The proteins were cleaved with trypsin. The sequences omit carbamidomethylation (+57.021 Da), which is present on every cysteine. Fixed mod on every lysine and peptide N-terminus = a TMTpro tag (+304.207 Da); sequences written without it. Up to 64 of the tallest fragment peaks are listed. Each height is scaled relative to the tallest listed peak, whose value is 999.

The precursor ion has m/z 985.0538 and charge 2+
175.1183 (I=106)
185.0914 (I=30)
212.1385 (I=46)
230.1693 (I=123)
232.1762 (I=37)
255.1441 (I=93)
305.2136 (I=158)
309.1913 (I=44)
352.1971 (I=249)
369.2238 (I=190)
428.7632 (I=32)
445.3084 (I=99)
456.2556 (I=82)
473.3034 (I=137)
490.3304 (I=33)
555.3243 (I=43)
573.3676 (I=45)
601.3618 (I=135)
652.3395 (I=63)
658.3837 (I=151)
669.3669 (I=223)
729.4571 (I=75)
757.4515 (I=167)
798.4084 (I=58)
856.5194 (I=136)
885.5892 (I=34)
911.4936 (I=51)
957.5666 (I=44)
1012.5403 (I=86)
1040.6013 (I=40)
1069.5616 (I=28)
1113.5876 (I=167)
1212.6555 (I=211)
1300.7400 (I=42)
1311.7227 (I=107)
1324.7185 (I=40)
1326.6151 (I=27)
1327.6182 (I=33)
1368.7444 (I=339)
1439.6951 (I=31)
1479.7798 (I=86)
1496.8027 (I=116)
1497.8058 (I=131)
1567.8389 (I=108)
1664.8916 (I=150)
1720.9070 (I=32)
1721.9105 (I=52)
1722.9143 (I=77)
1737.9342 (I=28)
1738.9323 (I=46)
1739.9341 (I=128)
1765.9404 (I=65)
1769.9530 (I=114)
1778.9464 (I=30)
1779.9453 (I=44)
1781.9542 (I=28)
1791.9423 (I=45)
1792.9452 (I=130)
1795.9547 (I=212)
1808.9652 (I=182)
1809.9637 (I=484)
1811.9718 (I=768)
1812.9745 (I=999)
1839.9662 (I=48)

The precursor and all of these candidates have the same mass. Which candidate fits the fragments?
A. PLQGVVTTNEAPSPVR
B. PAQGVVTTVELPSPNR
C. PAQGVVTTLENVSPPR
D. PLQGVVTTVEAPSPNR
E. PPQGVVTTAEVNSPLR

C fits best.

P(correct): 99%
Explained peaks:
m/z 175.1183: y1
m/z 185.0914: internal-SP
m/z 255.1441: y2-NH3
m/z 305.2136: intact tag
m/z 352.1971: y3-NH3
m/z 369.2238: y3
m/z 445.3084: a2
m/z 456.2556: y4
m/z 473.3034: b2
m/z 555.3243: y5
m/z 573.3676: a3
m/z 601.3618: b3
m/z 652.3395: y6-NH3
m/z 658.3837: b4
m/z 669.3669: y6
m/z 729.4571: a5
m/z 757.4515: b5
m/z 798.4084: y7
m/z 856.5194: b6
m/z 911.4936: y8
m/z 957.5666: b7
m/z 1012.5403: y9
m/z 1040.6013: b8-H2O
m/z 1113.5876: y10
m/z 1212.6555: y11
m/z 1300.7400: b10
m/z 1311.7227: y12
m/z 1368.7444: y13
m/z 1479.7798: y14-NH3
m/z 1496.8027: y14
m/z 1497.8058: y14 isotope
m/z 1567.8389: y15